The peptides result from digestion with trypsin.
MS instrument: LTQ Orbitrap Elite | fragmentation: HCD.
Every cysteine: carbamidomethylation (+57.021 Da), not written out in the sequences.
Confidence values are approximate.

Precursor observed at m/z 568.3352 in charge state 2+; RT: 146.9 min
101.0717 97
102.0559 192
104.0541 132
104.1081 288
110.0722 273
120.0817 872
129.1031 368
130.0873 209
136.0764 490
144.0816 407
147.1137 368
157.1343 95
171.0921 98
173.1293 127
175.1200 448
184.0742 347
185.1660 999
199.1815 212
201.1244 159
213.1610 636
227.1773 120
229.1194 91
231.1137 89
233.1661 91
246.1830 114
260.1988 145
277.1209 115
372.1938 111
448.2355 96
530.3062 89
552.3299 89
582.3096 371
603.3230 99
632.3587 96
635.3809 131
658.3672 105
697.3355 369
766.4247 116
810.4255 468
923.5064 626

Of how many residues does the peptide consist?
A total of 9 residues.

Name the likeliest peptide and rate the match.
LVILDYLMR
Probability correct: 99%
Next best: none

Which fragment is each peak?
y1	175.1200
y4	582.3096
y5	697.3355
y6	810.4255
y7	923.5064
b2	213.1610
a2	185.1660
internal IL-28	199.1815
internal LD-28	201.1244
internal IL	227.1773
internal LD	229.1194
M immonium	104.0541
Y immonium	136.0764

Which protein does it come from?
Phosphatidylinositol 4-kinase (CAALFM_C105980WA, Q5AA37), residues 421 to 429.